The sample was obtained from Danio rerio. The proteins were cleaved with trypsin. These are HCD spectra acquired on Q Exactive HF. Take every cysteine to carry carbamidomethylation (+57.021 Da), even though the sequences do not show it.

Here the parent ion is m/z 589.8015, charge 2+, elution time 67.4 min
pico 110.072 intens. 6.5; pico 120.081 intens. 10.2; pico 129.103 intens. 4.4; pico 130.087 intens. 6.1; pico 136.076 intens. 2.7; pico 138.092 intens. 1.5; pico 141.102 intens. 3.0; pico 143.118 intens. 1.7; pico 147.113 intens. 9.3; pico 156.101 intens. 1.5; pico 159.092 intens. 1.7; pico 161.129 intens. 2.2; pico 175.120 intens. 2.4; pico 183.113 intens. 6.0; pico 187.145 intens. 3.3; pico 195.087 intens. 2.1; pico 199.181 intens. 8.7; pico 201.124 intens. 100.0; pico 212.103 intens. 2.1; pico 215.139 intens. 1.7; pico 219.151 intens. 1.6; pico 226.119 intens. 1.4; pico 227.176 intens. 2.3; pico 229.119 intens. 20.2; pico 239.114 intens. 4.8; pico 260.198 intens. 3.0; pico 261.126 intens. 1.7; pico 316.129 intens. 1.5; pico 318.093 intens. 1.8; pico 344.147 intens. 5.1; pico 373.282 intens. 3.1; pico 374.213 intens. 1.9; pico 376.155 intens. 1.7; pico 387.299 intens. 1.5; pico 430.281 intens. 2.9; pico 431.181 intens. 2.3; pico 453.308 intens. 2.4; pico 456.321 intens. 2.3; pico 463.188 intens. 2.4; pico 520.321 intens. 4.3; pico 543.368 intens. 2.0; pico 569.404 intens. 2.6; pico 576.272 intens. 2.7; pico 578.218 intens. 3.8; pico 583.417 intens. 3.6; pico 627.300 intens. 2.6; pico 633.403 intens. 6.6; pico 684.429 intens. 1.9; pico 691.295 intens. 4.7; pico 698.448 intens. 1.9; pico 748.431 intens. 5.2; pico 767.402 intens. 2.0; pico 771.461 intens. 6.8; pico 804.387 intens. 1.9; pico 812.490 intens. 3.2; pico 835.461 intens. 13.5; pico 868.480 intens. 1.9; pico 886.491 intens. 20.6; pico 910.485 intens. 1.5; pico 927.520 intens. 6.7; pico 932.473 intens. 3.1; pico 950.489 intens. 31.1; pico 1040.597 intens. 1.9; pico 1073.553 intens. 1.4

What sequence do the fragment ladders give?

The precursor ion at m/z 589.8015 carries charge 2+, so its neutral mass is 1177.588 Da.

Starting from water plus a proton (19.018), the y series reads from the C-terminus:
y1 147.113: +128.095 = K
y2 260.198: +113.085 = L/I
y3 373.282: +113.084 = L/I
y4 520.321: +147.039 = M(+15.99)
y5 633.403: +113.082 = L/I
y6 748.431: +115.028 = D
y7 835.461: +87.030 = S
y8 950.489: +115.028 = D
Beyond the last y ion, up to the whole peptide (MH+): 228.11 = perhaps D + L/I, or E + V, or M + P (order unknown)

The b-ion series, read from the N-terminus, with a start of 1.007 (one proton):
b2 229.119: +228.112 = perhaps D + L/I, or E + V, or M + P (order unknown)
b3 344.147: +115.028 = D
b4 431.181: +87.034 = S

That gives [gap 228.112]DSDLM(+15.99)LLK; these steps do not settle the rest. Any L could be I.

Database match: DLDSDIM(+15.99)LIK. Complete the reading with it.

The gap of 228.112 is DL, calculated 228.111.
Its calculated mass is 1177.590 Da, and the precursor gives 1177.588.

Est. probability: 0.99
Peak annotations: 129.103 is y1-H2O | 130.087 is y1-NH3 | 147.113 is y1 | 199.181 is internal-LI-CO | 201.124 is a2 | 227.176 is internal-LI | 229.119 is b2 | 260.198 is y2 | 261.126 is internal-IM(+15.99) | 318.093 is internal-DSD | 344.147 is b3 | 373.282 is y3 | 374.213 is internal-IM(+15.99)L | 376.155 is internal-DIM(+15.99) | 431.181 is b4 | 456.321 is y4-CH4SO | 463.188 is internal-SDIM(+15.99) | 520.321 is y4 | 569.404 is y5-CH4SO | 633.403 is y5 | 684.429 is y6-CH4SO | 748.431 is y6 | 771.461 is y7-CH4SO | 835.461 is y7 | 886.491 is y8-CH4SO | 932.473 is y8-H2O | 950.489 is y8